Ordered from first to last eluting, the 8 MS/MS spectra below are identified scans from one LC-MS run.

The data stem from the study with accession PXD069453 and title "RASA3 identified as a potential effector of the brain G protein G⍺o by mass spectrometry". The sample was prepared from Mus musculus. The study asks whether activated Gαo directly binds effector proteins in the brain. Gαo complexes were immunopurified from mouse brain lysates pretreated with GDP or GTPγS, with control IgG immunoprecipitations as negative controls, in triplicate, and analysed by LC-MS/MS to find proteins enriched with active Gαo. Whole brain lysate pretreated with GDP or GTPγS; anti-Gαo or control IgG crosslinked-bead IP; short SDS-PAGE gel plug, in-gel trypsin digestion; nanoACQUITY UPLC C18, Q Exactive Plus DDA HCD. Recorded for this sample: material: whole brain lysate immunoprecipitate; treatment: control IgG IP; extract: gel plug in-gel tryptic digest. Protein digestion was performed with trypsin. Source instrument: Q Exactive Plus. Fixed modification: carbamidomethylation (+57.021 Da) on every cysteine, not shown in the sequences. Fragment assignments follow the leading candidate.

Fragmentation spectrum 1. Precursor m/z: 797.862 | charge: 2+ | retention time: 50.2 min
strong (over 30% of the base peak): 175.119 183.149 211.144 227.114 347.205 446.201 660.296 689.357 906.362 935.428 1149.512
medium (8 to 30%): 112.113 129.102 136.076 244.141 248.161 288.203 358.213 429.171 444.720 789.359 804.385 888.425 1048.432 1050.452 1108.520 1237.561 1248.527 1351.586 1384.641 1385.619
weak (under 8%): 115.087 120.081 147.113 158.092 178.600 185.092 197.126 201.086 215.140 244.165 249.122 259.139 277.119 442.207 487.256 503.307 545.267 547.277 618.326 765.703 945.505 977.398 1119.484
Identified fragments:
175.119	y1 +R
347.205	y3 +AT
547.277	y5 +AE
618.326	y6 +A
689.357	y7 +A
804.385	y8 +D
935.428	y9 +M
1050.452	y10 +D
1149.512	y11 +V
1351.586	y13 +SD
244.141	b2 +SR
446.201	b4 +SD
545.267	b5 +V
660.296	b6 +D
906.362	b8 +MD
977.398	b9 +A
1048.432	b10 +A
1119.484	b11 +A
1248.527	b12 +E
158.092	y1-NH3
259.139	y2-NH3
227.114	b2-NH3
429.171	b4-NH3
789.359	prec-NH3++
201.086	int AE
Possible sequences:
#1 SRSDVDMDAAAEATR (confidence 99%)
Calculated monoisotopic mass: 1593.7053 Da
Measured neutral mass: 1593.709 Da

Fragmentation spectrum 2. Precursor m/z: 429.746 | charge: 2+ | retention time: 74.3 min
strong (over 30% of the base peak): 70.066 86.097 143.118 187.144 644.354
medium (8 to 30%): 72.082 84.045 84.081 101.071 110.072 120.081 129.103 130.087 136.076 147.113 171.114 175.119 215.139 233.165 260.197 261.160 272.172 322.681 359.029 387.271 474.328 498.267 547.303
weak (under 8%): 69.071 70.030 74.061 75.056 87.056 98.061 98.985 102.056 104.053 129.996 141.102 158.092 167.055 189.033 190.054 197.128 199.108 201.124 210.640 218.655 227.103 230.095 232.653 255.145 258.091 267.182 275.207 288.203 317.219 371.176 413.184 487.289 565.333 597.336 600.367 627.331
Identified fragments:
175.119	y1 +R
387.271	y3 +LV
547.303	y4 +C
644.354	y5 +P
322.681	y5++
215.139	b2 +TL
158.092	y1-NH3
627.331	y5-NH3
197.128	b2-H2O
74.061	a1
187.144	a2
230.095	int PC-CO
258.091	int PC
371.176	int LPC
70.066	immonium P
72.082	immonium V
86.097	immonium L/I
Possible sequences:
#1 TLPCLVR (confidence 90%)
Calculated monoisotopic mass: 857.4793 Da
Measured neutral mass: 857.477 Da

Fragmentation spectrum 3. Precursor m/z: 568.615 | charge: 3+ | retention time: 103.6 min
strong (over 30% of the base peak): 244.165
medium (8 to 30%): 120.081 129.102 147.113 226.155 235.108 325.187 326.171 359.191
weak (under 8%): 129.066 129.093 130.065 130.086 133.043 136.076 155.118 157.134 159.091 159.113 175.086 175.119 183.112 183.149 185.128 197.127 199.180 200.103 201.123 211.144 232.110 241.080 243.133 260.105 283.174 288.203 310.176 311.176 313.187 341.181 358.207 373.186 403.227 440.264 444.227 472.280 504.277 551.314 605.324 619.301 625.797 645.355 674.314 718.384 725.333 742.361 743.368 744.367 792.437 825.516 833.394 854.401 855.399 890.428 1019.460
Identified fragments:
175.119	y1 +R
403.227	y3 +LD
504.277	y4 +T
619.301	y5 +D
718.384	y6 +V
833.394	y7 +D
890.428	y8 +G
1019.460	y9 +E
260.105	b2 +CV
373.186	b3 +I
444.227	b4 +A
854.401	b8-NH3
133.043	a1
232.110	a2
Possible sequences:
#1 CVIALQEGDVDTLDR (confidence 90%)
Calculated monoisotopic mass: 1702.8196 Da
Measured neutral mass: 1702.823 Da

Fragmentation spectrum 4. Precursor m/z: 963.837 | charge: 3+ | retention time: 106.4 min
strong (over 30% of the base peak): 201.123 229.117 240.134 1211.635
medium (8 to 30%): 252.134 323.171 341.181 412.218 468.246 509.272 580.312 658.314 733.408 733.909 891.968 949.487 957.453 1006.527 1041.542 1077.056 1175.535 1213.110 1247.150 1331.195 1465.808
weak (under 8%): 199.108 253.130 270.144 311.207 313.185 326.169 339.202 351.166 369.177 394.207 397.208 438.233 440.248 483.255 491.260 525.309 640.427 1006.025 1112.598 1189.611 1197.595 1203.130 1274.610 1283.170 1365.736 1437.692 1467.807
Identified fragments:
640.427	y5
1465.808	y14
733.408	y14++
891.968	y17++ +TTD
949.487	y18++ +D
1006.025	y19++ +L
1041.542	y20++ +A
1077.056	y21++ +A
1112.598	y22++ +A
1211.635	y24++ +PT
1247.150	y25++ +A
1331.195	y27++ +PA
229.117	b2 +VE
326.169	b3 +P
397.208	b4 +A
468.246	b5 +A
1203.130	y24-NH3++
201.123	a2
440.248	a5
199.108	int PT
240.134	int PAA
252.134	int APT-H2O
270.144	int APT
341.181	int AAPT
369.177	int EPAA
412.218	int PTAAA
438.233	int PAAPT
509.272	int PAAPTA
733.909	y14++ M+1
1006.527	y19++ M+1
Possible sequences:
#1 VEPAAPTAAALDTTDTPGTPAATELVRPR (confidence 90%)
Calculated monoisotopic mass: 2888.4880 Da
Measured neutral mass: 2888.489 Da

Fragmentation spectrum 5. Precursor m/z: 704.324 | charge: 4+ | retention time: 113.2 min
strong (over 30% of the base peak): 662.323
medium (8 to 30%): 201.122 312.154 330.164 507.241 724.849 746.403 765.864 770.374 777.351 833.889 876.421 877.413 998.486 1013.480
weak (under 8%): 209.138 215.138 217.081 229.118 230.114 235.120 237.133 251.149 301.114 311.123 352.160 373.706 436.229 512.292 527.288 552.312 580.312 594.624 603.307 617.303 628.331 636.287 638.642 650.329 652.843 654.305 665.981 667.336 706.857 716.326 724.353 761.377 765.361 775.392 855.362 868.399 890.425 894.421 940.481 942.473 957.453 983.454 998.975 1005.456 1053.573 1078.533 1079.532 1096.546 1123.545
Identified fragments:
512.292	y4
746.403	y6 +PH
373.706	y6++
940.481	y8 +GH
1053.573	y9 +L
527.288	y9++
650.329	y11++ +MD
706.857	y12++ +L
775.392	y13++ +H
957.453	y16++ +SNY
638.642	y16+++
Possible sequences:
#1 GEDGQWDLSNYHLMDLGHPHHSIR (confidence 90%)
Calculated monoisotopic mass: 2813.2728 Da
Measured neutral mass: 2813.267 Da

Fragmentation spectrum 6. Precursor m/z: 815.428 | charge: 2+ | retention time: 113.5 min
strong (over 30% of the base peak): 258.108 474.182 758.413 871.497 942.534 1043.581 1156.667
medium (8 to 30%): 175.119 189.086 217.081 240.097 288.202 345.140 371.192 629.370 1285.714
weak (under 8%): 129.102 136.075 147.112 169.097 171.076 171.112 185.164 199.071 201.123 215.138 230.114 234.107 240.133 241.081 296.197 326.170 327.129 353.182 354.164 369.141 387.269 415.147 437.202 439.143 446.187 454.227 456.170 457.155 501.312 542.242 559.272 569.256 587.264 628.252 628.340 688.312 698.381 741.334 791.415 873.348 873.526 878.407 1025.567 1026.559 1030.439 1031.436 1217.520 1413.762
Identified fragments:
175.119	y1 +R
288.202	y2 +I
387.269	y3 +V
501.312	y4 +N
629.370	y5 +Q
758.413	y6 +E
871.497	y7 +L
942.534	y8 +A
1043.581	y9 +T
1156.667	y10 +I
1285.714	y11 +E
1413.762	y12 +Q
217.081	b2 +SE
345.140	b3 +Q
474.182	b4 +E
587.264	b5 +I
688.312	b6 +T
1025.567	y9-H2O
1026.559	y9-NH3
698.381	y12-H2O++
199.071	b2-H2O
327.129	b3-H2O
456.170	b4-H2O
457.155	b4-NH3
569.256	b5-H2O
741.334	b7-H2O
189.086	a2
446.187	a4
559.272	a5
215.138	int IT
230.114	int EQ-CO
240.097	int EQ-H2O
258.108	int EQ
353.182	int QEI-H2O
371.192	int QEI
Possible sequences:
#1 SEQEITALEQNVIR (confidence 99%)
Calculated monoisotopic mass: 1628.8370 Da
Measured neutral mass: 1628.841 Da

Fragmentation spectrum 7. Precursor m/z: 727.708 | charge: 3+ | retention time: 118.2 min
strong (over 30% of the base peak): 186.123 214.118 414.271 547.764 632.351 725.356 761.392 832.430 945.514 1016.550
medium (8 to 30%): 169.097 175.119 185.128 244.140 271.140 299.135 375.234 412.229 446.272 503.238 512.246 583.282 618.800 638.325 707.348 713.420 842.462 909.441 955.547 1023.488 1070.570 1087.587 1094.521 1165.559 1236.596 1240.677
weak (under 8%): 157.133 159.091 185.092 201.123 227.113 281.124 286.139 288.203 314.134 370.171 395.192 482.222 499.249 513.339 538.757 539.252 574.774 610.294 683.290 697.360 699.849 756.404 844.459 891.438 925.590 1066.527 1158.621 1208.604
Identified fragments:
175.119	y1 +R
288.203	y2 +I
375.234	y3 +S
446.272	y4 +A
632.351	y5 +W
761.392	y6 +E
832.430	y7 +A
945.514	y8 +L
1016.550	y9 +A
1087.587	y10 +A
1158.621	y11 +A
244.140	b2 +SR
412.229	b4 +PA
638.325	b6 +PE
725.356	b7 +S
909.441	b9 +PS
1023.488	b10 +N
512.246	b10++
1094.521	b11 +A
547.764	b11++
1165.559	b12 +A
583.282	b12++
1236.596	b13 +A
618.800	b13++
1070.570	y10-NH3
227.113	b2-NH3
707.348	b7-H2O
891.438	b9-H2O
503.238	b10-H2O++
538.757	b11-H2O++
539.252	b11-NH3++
574.774	b12-NH3++
697.360	a7
1066.527	a11
1208.604	a13
157.133	int AL-CO
169.097	int PA
185.092	int SP
185.128	int AL
201.123	int SI
281.124	int PSN-H2O
299.135	int PSN
314.134	int PES
370.171	int PSNA
395.192	int PAPE
482.222	int PAPES
159.091	immonium W
Possible sequences:
#1 SRPAPESPSNAAALAEWASIR (confidence 99%)
Calculated monoisotopic mass: 2180.0974 Da
Measured neutral mass: 2180.102 Da
Apparently also in the isolation window: NVGLDIEAEVPAVK/2 at m/z 727.40, with b2 214.118, b3 271.140, y4 414.271, b5 499.249, y5 513.339, y7 713.420, y8 842.462, y9 955.547, y12 1240.677

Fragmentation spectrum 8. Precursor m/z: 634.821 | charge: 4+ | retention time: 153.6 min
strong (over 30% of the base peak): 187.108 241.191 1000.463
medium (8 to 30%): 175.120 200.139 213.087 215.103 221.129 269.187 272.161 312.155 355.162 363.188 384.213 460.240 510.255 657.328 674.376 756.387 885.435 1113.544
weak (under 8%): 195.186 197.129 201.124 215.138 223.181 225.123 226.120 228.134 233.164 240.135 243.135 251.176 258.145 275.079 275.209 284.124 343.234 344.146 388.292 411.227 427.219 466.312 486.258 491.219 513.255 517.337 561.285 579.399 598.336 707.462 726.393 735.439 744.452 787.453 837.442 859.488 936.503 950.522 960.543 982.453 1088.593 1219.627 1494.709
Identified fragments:
275.209	y2 +KK
388.292	y3 +L
517.337	y4 +E
744.452	y6 +NL
859.488	y7 +D
960.543	y8 +T
1088.593	y9 +Q
1219.627	y10 +M
215.103	b2 +DV
486.258	b5 +SAL
284.124	b3-H2O
355.162	b4-H2O
187.108	a2
Possible sequences:
#1 DVSALFPDVVNCMQTDNLELKK (confidence 90%)
Calculated monoisotopic mass: 2535.2349 Da
Measured neutral mass: 2535.255 Da